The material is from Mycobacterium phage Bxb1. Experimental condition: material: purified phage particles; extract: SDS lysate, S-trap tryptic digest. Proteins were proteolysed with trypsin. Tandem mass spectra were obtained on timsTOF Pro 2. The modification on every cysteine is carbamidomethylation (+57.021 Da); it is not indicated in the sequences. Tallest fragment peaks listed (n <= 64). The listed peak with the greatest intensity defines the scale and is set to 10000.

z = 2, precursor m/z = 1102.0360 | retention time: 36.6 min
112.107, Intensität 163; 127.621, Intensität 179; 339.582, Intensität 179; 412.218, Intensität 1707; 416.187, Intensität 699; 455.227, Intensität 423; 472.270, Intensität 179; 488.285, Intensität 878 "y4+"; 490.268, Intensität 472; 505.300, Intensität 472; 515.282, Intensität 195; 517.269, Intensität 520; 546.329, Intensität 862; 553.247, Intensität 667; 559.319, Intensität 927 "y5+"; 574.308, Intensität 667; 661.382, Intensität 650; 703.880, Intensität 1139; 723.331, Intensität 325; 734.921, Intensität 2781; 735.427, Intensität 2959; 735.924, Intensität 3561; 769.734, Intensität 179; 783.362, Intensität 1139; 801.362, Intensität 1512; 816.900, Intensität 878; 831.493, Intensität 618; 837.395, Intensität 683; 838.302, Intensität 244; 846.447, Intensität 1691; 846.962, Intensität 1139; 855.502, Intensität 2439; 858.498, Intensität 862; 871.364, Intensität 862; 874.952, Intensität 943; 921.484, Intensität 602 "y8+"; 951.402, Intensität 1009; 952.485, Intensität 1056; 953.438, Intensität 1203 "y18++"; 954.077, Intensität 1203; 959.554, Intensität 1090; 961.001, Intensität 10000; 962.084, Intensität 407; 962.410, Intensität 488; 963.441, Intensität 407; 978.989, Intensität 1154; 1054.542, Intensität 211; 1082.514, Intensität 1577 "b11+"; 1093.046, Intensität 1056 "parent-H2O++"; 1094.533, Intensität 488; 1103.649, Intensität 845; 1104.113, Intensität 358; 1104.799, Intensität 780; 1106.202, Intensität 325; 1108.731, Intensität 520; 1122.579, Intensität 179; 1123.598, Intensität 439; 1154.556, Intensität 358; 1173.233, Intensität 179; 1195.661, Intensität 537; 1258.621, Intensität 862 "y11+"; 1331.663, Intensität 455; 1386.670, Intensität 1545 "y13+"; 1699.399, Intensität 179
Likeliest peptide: ILAFEGGEGAHAEQFSAAELR
How sure: highly likely, 90%
Modified residues: none | Calculated mass: 2202.0705 Da | Mass error: -5.9 ppm | Matched intensity: 14% | Bonds covered: 7 of 20 | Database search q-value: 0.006 | Organism: Mycobacterium phage | Order taken from the database: I1-A3, F4-E8, G9-A10, A12-E13, Q14-S16, A18-R21